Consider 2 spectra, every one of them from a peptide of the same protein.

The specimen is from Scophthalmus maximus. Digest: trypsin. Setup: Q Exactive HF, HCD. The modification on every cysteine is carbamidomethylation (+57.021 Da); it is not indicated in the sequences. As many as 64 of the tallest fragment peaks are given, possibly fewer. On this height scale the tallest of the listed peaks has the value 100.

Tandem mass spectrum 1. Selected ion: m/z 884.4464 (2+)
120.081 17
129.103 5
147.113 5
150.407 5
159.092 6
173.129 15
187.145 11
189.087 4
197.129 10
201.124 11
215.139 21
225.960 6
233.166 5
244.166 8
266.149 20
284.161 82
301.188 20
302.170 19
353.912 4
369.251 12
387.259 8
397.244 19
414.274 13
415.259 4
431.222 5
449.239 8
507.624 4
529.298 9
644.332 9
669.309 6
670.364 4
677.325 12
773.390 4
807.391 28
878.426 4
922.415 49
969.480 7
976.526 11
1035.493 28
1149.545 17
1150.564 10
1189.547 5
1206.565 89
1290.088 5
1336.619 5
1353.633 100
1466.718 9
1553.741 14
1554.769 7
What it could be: {"ITSIFGNLDYDDIGPK": "firm, 99%"}
Fragment matches:
imm(F)	120.081
y1-H2O	129.103
y1	147.113
int SI-CO	173.129
a2	187.145
int TS	189.087
b2-H2O	197.129
int SI	201.124
b2	215.139
y2	244.166
b3-H2O	284.161
y3	301.188
b3	302.170
a4	387.259
b4-H2O	397.244
y4	414.274
b4	415.259
int TSIF	449.239
y5	529.298
y6	644.332
y12²⁺	677.325
y7	807.391
y8	922.415
y9	1035.493
y10	1149.545
y11-NH3	1189.547
y11	1206.565
b12-H2O	1336.619
y12	1353.633
y13	1466.718
y14	1553.741

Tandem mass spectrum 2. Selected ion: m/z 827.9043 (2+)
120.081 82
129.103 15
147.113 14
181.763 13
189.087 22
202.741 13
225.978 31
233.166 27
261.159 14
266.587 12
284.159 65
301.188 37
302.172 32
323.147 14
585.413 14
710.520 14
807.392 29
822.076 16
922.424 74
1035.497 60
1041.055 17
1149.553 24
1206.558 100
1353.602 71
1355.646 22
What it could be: {"TSIFGNLDYDDIGPK": "firm, 99%"}
Fragment matches:
imm(F)	120.081
y1-H2O	129.103
y1	147.113
b2	189.087
int IF-CO	233.166
int IF	261.159
b3-H2O	284.159
y3	301.188
b3	302.172
y7	807.392
y8	922.424
y9	1035.497
y10	1149.553
y11	1206.558

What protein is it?
Beta-type globin (SMAX5B_020227, A0A2U9CN82).

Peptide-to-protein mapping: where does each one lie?
ITSIFGNLDYDDIGPK (12-27), TSIFGNLDYDDIGPK (13-27).

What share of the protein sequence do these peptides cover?
They cover 16 of 147 residues (11%).